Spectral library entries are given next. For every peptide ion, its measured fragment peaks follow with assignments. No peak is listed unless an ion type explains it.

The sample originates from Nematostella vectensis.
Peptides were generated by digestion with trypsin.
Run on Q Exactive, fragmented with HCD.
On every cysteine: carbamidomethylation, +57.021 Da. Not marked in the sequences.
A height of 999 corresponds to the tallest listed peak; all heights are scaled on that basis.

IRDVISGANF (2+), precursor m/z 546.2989
86.097	582	imm(L/I)
87.056	114	imm(N)
101.072	44	internal-GA-CO
120.081	999	imm(F)
129.066	60	internal-GA
166.087	178	y1
201.123	36	internal-IS
216.097	43	internal-SGA
263.103	83	y2-NH3
280.130	99	y2
484.289	67	b4
569.377	59	a5
597.373	138	b5
684.406	71	b6
741.427	154	b7
784.469	106	a8
812.466	204	b8
926.506	118	b9
ID confidence: 99%

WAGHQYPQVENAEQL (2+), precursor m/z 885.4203
129.066	100	internal-AG
132.103	114	y1
159.092	153	imm(W)
186.088	164	internal-NA
201.087	138	internal-AE
226.119	204	internal-PQ
242.151	752	y2-H2O
243.134	644	y2-NH3
260.161	516	y2
297.120	106	internal-ENA-H2O
315.131	144	internal-ENA
325.188	102	internal-PQV
329.144	124	internal-AEQ
371.193	103	y3-H2O
372.178	95	y3-NH3
444.173	102	internal-ENAE
534.257	111	b9^2
580.265	245	b5
598.779	148	b10^2
639.310	92	internal-PQVENA
655.801	102	b11^2
691.321	347	b12^2
715.329	142	a6
726.303	111	b6-NH3
743.328	999	b6
968.442	269	b8
1027.507	127	y9
1067.509	374	b9
1196.550	311	b10
1310.596	182	b11
1381.633	239	b12
1510.681	380	b13
ID confidence: 99%